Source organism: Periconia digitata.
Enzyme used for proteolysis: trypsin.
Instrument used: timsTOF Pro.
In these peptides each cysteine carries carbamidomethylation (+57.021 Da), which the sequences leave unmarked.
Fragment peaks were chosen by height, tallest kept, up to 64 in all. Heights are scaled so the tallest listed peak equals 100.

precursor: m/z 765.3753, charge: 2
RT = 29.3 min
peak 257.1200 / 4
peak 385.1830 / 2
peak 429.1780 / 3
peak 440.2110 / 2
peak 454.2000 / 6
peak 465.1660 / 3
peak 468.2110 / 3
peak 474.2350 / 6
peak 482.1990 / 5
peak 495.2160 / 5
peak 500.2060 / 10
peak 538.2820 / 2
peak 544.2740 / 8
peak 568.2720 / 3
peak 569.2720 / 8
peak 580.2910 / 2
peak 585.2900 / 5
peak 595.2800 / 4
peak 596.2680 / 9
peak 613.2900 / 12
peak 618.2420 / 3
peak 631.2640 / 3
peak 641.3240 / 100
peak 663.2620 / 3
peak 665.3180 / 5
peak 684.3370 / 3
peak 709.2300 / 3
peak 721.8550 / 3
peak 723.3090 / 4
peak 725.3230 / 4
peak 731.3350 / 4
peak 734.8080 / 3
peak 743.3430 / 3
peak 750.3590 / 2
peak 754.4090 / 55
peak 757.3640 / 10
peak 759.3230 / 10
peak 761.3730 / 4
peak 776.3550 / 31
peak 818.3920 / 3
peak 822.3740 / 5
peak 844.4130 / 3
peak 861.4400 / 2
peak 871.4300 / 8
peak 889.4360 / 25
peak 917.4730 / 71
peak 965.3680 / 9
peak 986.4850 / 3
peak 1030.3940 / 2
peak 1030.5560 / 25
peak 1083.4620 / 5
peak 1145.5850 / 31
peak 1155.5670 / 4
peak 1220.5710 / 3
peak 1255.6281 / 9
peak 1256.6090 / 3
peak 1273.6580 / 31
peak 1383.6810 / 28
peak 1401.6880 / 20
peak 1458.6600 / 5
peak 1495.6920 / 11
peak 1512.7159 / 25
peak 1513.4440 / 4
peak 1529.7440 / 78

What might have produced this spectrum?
{"AGQQDLYLPAYYK": 0.99}

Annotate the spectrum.
257.12 b3; 385.18 b4; 482.20 b5-H2O; 500.21 b5; 544.27 y4; 595.28 b6-H2O; 596.27 b6-NH3; 613.29 b6; 641.32 y5; 754.41 y6; 759.32 b7-NH3; 776.36 b7; 861.44 a8; 871.43 b8-H2O; 889.44 b8; 917.47 y7; 986.49 b9; 1030.56 y8; 1145.59 y9; 1220.57 b11; 1255.63 y10-H2O; 1256.61 y10-NH3; 1273.66 y10; 1383.68 y11-H2O; 1401.69 y11

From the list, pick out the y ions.
y4, y5, y6, y7, y8, y9, y10 and y11.